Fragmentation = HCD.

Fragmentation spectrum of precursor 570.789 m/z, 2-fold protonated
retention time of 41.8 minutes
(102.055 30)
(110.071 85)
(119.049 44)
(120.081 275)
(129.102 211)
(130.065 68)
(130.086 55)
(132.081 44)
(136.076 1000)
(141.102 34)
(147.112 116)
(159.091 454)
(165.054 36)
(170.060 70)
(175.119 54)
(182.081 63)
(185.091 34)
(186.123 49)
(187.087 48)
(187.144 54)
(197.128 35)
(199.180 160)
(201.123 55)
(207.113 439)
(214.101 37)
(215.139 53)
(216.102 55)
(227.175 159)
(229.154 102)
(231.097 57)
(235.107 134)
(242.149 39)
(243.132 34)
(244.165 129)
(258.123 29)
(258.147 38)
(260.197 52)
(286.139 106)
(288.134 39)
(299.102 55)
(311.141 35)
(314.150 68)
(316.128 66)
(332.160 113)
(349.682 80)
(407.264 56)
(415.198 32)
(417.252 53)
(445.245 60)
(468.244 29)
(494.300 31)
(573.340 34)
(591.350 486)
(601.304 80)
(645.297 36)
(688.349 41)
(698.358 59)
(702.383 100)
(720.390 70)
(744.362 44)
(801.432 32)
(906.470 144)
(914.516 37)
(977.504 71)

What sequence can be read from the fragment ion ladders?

Since the precursor at m/z 570.789 has charge 2+, its neutral mass is 1139.563 Da.

Start at 19.018 (water plus a proton) and follow the y series from the C-terminus:
y1 147.112: +128.094 = K
y2 260.197: +113.085 = L/I
y3 407.264: +147.067 = F
y4 494.300: +87.036 = S
y5 591.350: +97.050 = P
y6 720.390: +129.040 = E
y7 906.470: +186.080 = W
y8 977.504: +71.034 = A
From the last y ion to the whole peptide (MH+): 163.07 = Y

Match = YAWEPSFLK, mass (calc.) = 1139.565 Da. The ladders do not distinguish L from I.

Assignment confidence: 99%
Fragment annotation:
mz,ion
102.06,immonium E
120.08,immonium F
129.10,y1-H2O
130.09,y1-NH3
136.08,immonium Y
147.11,y1
159.09,immonium W
185.09,internal-PS
207.11,a2
235.11,b2
258.12,internal-AW
260.20,y2
288.13,internal-WE-CO
314.15,internal-PSF-H2O
316.13,internal-WE
332.16,internal-PSF
407.26,y3
445.25,internal-PSFL
494.30,y4
573.34,y5-H2O
591.35,y5
702.38,y6-H2O
720.39,y6
906.47,y7
977.50,y8